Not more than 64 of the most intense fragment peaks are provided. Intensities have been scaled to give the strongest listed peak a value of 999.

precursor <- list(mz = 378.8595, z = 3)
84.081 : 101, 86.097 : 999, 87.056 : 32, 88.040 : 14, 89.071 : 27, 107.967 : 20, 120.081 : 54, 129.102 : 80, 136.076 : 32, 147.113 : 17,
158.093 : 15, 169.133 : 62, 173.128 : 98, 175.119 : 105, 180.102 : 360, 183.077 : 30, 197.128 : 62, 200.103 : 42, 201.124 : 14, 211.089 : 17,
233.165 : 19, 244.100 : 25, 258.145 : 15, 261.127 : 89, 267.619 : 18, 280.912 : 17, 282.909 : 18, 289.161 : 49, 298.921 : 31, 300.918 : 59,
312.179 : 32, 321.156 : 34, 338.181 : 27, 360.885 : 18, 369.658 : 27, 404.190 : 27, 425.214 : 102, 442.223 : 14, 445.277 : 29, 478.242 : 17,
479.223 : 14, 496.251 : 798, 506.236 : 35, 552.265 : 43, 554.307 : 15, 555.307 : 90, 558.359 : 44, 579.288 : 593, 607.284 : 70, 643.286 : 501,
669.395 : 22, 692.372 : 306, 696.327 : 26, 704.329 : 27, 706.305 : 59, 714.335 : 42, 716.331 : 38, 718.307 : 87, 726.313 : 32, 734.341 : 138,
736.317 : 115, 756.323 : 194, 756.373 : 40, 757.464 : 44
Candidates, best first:
- KLFGGNNDNR	fairly high
Mods: none; Error: -1.0 ppm; Share of listed intensity explained: 22%; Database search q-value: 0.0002; Source protein: SpaA-like prealbumin fold domain-containing protein (NVIE_030270, A0A060HLB2); Residues: 235-244; Species: Nitrososphaera viennensis; Stretches of unproven order: K1-N7
Marked peaks: imm. K-17 84.081, imm. L/I 86.097, imm. N 87.056, imm. D 88.040, imm. F 120.081, y1-17 158.093, y1 175.119, y2 289.161, y3 404.190

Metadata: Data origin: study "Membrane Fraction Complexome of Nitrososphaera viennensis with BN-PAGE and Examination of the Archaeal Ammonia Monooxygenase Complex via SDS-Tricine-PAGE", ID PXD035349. The sample was taken from Nitrososphaera viennensis EN76. Sample conditions: strain: EN76; material: membrane fraction; medium: freshwater medium with ammonium chloride and pyruvate; setting: continuous bioreactor culture; extract: n-dodecyl-beta-D-maltoside solubilised membrane proteins, gel bands. The peptides come from proteins digested with trypsin. Spectrometer: Q Exactive HF. Peaks come from MaxQuant's processed lists, in which most multiply charged fragments are given as 1+.